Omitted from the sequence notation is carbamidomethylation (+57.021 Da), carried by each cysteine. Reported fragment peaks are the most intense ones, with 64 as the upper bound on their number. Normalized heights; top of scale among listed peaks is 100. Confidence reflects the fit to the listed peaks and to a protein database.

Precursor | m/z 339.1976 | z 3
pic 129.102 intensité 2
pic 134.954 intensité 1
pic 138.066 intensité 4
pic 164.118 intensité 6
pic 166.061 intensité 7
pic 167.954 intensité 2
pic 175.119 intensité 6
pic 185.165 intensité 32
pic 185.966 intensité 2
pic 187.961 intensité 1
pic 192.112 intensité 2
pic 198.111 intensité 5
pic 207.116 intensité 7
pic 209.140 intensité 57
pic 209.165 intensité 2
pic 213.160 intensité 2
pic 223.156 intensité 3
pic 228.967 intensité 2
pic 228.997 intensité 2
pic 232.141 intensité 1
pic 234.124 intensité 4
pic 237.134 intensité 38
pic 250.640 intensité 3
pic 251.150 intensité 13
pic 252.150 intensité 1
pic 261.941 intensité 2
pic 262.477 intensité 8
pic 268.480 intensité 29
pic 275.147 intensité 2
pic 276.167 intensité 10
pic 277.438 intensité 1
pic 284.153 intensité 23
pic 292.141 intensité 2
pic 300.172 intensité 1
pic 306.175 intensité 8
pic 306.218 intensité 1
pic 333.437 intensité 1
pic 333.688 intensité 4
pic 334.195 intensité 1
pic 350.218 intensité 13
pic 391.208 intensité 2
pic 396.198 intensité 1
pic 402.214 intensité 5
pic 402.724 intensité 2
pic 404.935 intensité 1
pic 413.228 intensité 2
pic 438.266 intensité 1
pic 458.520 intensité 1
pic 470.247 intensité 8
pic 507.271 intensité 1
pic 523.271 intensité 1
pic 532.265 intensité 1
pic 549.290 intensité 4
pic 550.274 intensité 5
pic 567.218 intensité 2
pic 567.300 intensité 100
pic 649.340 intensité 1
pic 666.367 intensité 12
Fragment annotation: 175.119 is y1+, 185.165 is a2+, 198.111 is y3-H2O++, 207.116 is y3++, 209.140 is internal HV-CO, 213.160 is b2+, 223.156 is internal LH-CO, 237.134 is internal HV, 251.150 is internal LH, 268.480 is y7+++, 275.147 is y5-H2O++, 276.167 is y2+, 284.153 is y5++, 292.141 is internal PGH, 306.175 is y8+++, 333.688 is y6++, 350.218 is b3+, 391.208 is internal HVPG, 396.198 is y3-NH3+, 402.214 is y7++, 413.228 is y3+, 470.247 is y4+, 549.290 is y5-H2O+, 550.274 is y5-NH3+, 567.300 is y5+, 649.340 is y6-NH3+, 666.367 is y6+
Best candidate: VLHVPGHTR
Reliability: 0.99
Alternatives: n/a
Mods: none
Elemental formula: C45H74N16O11
Calculated mass: 1014.5723 Da
Precursor error: -1.3 ppm
Matched intensity: 85%
Measured neutral mass: 1014.571 Da
Order not shown by the fragments: none

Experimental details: Recorded for this sample: organism: Metallosphaera javensis; material: whole cells; treatment: none (host monoculture). Protease: trypsin. The spectra come from Orbitrap Exploris 480, and fragmentation was by HCD.